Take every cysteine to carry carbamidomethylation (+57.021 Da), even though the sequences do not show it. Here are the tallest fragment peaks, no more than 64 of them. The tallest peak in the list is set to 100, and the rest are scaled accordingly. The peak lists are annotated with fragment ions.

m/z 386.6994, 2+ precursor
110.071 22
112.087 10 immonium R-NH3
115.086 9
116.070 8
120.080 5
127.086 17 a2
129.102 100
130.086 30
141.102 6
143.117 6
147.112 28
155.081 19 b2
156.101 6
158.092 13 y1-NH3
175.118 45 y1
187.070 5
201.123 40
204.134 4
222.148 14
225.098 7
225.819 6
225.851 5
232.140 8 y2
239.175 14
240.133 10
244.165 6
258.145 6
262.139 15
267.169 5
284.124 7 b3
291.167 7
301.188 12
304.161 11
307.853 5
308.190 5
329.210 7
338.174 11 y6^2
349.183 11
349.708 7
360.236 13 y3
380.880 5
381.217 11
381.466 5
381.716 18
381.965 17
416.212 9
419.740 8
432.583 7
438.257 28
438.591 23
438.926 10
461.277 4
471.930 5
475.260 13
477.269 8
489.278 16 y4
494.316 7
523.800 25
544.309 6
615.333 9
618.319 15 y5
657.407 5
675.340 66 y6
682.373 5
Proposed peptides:
1. PGEEKGR	0.99
Monoisotopic mass: 771.3875 Da
Error: -4.2 ppm
Share of listed intensity explained: 27%
Bonds covered: 6 of 6
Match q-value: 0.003
Source protein: Bromodomain-containing protein 7 (BRD7, Q9NPI1)
Taxon: Homo sapiens
Neutral mass: 771.384 Da
Cleavage: one end was not made by the enzyme
Stretches of unproven order: none

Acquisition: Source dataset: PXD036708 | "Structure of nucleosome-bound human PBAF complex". Material from Homo sapiens was analysed. Experimental condition: strain: Expi293F; material: purified recombinant PBAF complex bound to acetylated nucleosome; treatment: DSS cross-linking with ADP-BeF3. The peptides come from proteins digested with trypsin. Tandem mass spectra were obtained on Q Exactive by means of HCD fragmentation.